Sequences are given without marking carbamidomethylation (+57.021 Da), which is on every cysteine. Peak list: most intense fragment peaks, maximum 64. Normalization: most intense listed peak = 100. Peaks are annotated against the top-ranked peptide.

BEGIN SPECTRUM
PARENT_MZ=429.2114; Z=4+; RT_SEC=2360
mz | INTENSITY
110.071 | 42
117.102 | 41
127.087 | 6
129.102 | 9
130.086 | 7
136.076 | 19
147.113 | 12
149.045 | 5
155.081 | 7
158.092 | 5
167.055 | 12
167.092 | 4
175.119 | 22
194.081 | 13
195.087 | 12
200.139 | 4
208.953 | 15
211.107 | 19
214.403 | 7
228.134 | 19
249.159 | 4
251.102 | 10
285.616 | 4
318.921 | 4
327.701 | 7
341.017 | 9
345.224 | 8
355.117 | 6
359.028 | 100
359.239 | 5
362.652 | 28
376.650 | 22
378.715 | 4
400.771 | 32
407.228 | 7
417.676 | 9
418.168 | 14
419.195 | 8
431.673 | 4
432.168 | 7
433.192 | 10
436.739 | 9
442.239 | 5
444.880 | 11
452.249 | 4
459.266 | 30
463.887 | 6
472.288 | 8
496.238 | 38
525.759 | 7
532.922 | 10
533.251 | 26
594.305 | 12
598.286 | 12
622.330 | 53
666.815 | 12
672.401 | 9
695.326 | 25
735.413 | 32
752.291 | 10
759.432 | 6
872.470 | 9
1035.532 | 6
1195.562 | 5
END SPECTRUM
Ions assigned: 175.119 y1, 345.224 y3, 459.266 y4, 622.330 y5, 735.413 y6, 872.470 y7, 436.739 y7 2+, 1035.532 y8, 1195.562 y9, 598.286 y9 2+, 666.815 y10 2+, 444.880 y10 3+, 695.326 y11 2+, 463.887 y11 3+, 496.238 y12 3+, 228.134 b2, 419.195 b10 3+, 158.092 y1-NH3, 442.239 y4-NH3, 211.107 b2-NH3, 200.139 a2, 127.087 PG-CO internal, 155.081 PG internal, 167.092 GH-CO internal, 195.087 GH internal, 355.117 GHC internal, 752.291 PGHCYH internal, 110.071 imm. H, 136.076 imm. Y
Best candidate: VQPGHCYHLYNGLR
Confidence in the match: 99%
Modifications: only the fixed ones
Calculated mass: 1712.8205 Da
Mass error: -2.4 ppm
Cleavages seen: 11 of 13
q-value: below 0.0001
Protein match: ATP-dependent DNA/RNA helicase DHX36 (Dhx36, Q8VHK9)
Protein positions: 599-612
Measured neutral mass: 1712.816 Da
Order taken from the database: V1-Q2, G12-L13

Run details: The sample was taken from Mus musculus. The sample: material: brain lysate; extract: RNA pulldown eluate (biotin elution). Protease for the digest: trypsin. Analysis was carried out on Q Exactive HF.